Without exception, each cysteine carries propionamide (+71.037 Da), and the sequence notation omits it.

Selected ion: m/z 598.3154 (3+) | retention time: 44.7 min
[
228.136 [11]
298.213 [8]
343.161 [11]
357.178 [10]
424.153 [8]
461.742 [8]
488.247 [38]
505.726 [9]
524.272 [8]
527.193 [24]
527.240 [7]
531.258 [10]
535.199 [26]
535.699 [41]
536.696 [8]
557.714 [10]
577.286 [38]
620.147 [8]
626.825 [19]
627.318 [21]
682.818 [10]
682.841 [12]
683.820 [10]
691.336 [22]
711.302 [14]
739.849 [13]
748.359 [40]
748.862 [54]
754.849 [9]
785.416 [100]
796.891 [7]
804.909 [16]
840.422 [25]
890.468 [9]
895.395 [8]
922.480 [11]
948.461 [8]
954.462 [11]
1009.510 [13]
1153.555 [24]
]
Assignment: IAINEVGSSHPSLPSER
Confidence in the match: 0.99
Alternatives: nothing close
Mods: none
Molecular formula: C76H125N23O27
Calculated mass: 1791.9115 Da
Mass error: +7.2 ppm
Backbone bonds with an ion: 10 of 16
Species: Homo sapiens
Residues whose order the peaks leave open: G7-S8, P11-L13, P14-R17
Ion assignments:
488.247	y4
785.416	y7
922.480	y8
461.742	y8++
1009.510	y9
1153.555	y11
577.286	y11++
626.825	y12++
691.336	y13++
748.359	y14++
804.909	y15++
840.422	y16++
298.213	b3
682.818	y13-NH3++
739.849	y14-NH3++
524.272	b5-NH3
228.136	int IN
343.161	int NEV
357.178	int INE
748.862	y14++ 13C

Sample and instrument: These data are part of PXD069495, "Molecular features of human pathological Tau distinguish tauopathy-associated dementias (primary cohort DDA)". Sample origin: Homo sapiens. Recorded for this sample: material: cerebral cortex; clinical group: Alzheimer disease; extract: sarkosyl-insoluble fraction. Proteolysis: trypsin. MS used: timsTOF Pro.